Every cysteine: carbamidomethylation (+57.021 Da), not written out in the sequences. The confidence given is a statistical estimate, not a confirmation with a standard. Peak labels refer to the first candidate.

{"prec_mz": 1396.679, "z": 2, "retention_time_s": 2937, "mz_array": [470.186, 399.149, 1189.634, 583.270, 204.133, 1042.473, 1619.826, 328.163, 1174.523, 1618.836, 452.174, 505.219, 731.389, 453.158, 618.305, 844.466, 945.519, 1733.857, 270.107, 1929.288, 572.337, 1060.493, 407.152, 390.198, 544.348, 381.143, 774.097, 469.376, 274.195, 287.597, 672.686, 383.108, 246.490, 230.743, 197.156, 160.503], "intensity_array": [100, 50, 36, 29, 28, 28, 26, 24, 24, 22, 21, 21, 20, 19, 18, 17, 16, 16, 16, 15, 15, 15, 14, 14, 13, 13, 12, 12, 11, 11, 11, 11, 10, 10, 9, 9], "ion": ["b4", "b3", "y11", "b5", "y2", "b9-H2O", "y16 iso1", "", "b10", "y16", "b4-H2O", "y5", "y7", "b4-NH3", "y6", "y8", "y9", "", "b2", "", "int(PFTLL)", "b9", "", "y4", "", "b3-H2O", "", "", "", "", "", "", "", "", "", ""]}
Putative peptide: [+26.0157]-ENEALADKYNPGGAFPFTLLLDADGK
How sure: 0.90
Modified residues: an acetaldehyde adduct on the N-terminus; Explained intensity: 74%; Cleavages seen: 14 of 25

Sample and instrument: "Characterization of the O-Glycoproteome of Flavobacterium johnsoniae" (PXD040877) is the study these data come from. The sample comes from Flavobacterium johnsoniae UW101. Experimental condition: strain: UW101; material: soluble fraction; extract: SDS-PAGE gel bands, trypsin digest. The proteins were cleaved with trypsin. MS used: Orbitrap Fusion Lumos.